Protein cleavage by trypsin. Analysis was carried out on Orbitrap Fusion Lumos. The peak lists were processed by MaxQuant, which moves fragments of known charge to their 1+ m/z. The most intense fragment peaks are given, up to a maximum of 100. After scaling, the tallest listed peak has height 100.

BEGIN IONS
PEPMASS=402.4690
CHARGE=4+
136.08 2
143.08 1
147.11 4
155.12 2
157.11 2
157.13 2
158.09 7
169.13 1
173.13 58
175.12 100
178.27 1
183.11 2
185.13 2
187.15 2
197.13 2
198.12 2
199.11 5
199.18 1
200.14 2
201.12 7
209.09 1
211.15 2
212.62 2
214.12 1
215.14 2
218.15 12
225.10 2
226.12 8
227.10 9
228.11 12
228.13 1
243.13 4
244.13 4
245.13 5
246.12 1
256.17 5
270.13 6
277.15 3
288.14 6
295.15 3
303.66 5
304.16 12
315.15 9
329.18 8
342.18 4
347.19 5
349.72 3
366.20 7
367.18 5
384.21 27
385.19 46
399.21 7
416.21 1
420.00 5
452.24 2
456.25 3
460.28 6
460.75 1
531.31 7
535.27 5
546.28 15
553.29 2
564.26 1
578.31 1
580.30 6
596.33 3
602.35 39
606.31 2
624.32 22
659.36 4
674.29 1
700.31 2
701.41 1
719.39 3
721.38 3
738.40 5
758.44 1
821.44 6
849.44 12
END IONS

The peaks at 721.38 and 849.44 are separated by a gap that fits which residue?
A gap of 128.06 fits glutamine (Q), residue mass 128.06.

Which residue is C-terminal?
Arginine (R).

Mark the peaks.
175.12: y1+ | 624.32: b6+ | 546.28: y4+ | 849.44: b8+ | 158.09: b3++ | 399.21: y3+ | 821.44: a8+ | 535.27: b5-H2O+ | 303.66: b6-H2O++ | 659.36: y5+ | 721.38: b7+ | 596.33: a6+ | 277.15: b5++ | 295.15: y2-NH3+ | 452.24: b4+ | 157.11: y1-H2O+ | 606.31: b6-H2O+ | 578.31: y10++ | 416.21: b8-H2O++ | 758.44: y6+

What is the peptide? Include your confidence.
RASHTAPQVLFSHR - near certain

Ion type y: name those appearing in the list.
y1, y3, y4, y5, y6 and y10.